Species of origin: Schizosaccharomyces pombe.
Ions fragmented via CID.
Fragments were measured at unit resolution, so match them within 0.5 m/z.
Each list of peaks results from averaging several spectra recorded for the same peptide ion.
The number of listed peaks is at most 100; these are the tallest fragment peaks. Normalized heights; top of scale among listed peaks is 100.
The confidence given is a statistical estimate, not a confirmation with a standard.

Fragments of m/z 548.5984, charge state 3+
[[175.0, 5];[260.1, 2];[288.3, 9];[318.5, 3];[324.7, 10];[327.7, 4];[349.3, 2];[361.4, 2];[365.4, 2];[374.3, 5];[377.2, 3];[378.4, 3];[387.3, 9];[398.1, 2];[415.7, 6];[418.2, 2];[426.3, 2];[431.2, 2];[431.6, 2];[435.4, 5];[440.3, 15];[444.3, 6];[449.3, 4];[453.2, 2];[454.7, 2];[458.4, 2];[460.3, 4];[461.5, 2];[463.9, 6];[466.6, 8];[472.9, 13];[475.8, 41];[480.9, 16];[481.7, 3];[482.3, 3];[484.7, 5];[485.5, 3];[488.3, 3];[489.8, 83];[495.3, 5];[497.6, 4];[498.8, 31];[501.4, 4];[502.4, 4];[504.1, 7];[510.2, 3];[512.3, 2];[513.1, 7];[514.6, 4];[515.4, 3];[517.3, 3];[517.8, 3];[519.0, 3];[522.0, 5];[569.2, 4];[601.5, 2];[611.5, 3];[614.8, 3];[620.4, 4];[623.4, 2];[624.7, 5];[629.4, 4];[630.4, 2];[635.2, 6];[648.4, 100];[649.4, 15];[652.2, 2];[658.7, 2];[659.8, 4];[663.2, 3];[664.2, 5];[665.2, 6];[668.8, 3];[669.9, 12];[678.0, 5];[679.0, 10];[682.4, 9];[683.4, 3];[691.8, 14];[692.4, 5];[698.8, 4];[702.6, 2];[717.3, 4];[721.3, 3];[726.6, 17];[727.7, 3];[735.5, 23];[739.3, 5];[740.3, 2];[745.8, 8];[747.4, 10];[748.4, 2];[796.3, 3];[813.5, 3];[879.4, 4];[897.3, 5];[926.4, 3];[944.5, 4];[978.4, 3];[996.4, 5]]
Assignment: DNHDSIGGTVTC[Carbamidomethyl]VIR [very high]
PTMs: carbamidomethylation on C12
Molecular formula: C66H110N22O25S
Intensity explained: 53%
Bond coverage: 9 of 14
Source protein: Chorismate synthase (SPCC1223.14, O74413)
Species: Schizosaccharomyces pombe
Order not fixed by the main ion series: D1-S5, T11-C12
Assigned peaks: [(288.3, "y2"), (387.3, "y3"), (648.4, "y5"), (324.7, "y5(2+)"), (747.4, "y6"), (569.2, "b5"), (682.4, "b6"), (739.3, "b7"), (796.3, "b8"), (996.4, "b10"), (498.8, "b10(2+)"), (679.0, "b13(2+)"), (735.5, "b14(2+)"), (472.9, "y9-18(2+)"), (440.3, "b9-18(2+)"), (489.8, "b10-18(2+)"), (669.9, "b13-18(2+)"), (726.6, "b14-18(2+)"), (649.4, "y5 M+1"), (683.4, "b6 M+1"), (740.3, "b7 M+1"), (748.4, "y6 M+1")]